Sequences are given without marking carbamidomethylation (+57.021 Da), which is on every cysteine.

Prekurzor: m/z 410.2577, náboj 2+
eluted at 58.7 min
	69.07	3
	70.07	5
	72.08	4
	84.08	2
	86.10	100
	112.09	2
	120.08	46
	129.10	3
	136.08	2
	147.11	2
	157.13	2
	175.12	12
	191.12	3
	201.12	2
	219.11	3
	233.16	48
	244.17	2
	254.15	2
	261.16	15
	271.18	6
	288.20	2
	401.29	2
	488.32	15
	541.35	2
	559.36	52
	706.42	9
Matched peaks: 175.12 (y1), 288.20 (y2), 401.29 (y3), 488.32 (y4), 559.36 (y5), 706.42 (y6), 261.16 (b2), 271.18 (y2-NH3), 541.35 (y5-H2O), 233.16 (a2), 191.12 (internal-FA-CO), 201.12 (internal-SI), 219.11 (internal-FA), 86.10 (imm(L/I)), 112.09 (imm(R-NH3)), 120.08 (imm(F))
Likeliest peptide: IFASILR (confidence 99%)
Modified residues: none | Elemental formula: C39H66N10O9 | Theoretical neutral mass: 818.5014 Da | Precursor mass error: -0.7 ppm | Bond coverage: 6 of 6 | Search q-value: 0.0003 | Protein match: HEAT repeat-containing protein 2 (100124160, A0A7M7LV92) | Location: 430-436

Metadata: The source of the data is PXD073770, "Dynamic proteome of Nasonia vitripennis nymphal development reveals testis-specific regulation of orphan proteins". The sample was prepared from Nasonia vitripennis. Digestion enzyme: trypsin. MS/MS acquired on Q Exactive HF.